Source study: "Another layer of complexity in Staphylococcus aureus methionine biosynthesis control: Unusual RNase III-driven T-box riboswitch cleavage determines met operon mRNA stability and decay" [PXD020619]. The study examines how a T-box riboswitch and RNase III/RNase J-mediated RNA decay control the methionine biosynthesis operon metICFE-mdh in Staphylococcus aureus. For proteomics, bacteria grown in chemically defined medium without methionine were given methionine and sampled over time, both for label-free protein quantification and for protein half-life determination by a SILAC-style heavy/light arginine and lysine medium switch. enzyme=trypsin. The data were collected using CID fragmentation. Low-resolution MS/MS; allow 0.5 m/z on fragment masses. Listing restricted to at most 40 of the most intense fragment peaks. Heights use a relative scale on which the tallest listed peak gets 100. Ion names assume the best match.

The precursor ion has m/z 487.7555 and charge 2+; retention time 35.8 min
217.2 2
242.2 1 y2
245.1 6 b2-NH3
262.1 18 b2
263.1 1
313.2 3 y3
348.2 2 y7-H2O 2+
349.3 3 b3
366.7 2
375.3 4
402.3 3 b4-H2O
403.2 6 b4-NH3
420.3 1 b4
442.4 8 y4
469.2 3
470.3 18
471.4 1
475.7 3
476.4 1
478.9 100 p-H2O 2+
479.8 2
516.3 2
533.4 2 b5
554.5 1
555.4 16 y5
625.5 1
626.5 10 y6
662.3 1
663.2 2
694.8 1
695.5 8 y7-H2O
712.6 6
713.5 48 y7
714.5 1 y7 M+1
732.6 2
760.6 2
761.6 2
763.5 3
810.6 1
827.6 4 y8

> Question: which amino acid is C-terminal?
K (lysine).

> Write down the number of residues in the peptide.
Its length is 9 residues.

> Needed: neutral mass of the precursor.
Evaluating 2 × (m/z − 1.00728) gives 973.496 Da.

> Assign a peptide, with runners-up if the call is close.
FNSAIEASK[+8.0142], probability 99%

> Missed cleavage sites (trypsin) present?
No missed sites.

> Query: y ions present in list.
y2, y3, y4, y5, y6, y7 and y8.